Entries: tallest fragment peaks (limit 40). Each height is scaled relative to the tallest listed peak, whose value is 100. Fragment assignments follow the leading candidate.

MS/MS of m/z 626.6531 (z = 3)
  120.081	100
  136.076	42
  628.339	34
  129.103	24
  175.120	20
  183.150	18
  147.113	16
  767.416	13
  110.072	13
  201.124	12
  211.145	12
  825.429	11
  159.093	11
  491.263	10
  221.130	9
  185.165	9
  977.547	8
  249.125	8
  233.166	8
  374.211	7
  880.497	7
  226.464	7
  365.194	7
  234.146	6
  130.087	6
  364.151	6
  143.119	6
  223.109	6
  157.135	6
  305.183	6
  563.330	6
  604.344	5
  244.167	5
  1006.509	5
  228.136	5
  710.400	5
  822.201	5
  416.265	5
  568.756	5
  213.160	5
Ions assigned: 120.08 (Imm-F), 129.10 (y1-H2O), 130.09 (y1-NH3), 136.08 (Imm-Y), 147.11 (y1), 159.09 (Imm-W), 183.15 (int(PI-CO)), 211.15 (int(PI)), 223.11 (a2), 228.14 (int(IN)), 234.15 (y2), 305.18 (y3), 364.15 (int(SEF)), 374.21 (int(PIY)), 491.26 (y4), 604.34 (y5), 767.42 (y6), 880.50 (y7), 977.55 (y8)
Best hit: YSEFINFPIYLWASK
Match confidence: 0.99
Other contenders: none found
Error: -1.3 ppm
Intensity explained: 62%

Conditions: Protein digestion was performed with trypsin. MS2 fragmentation method: HCD.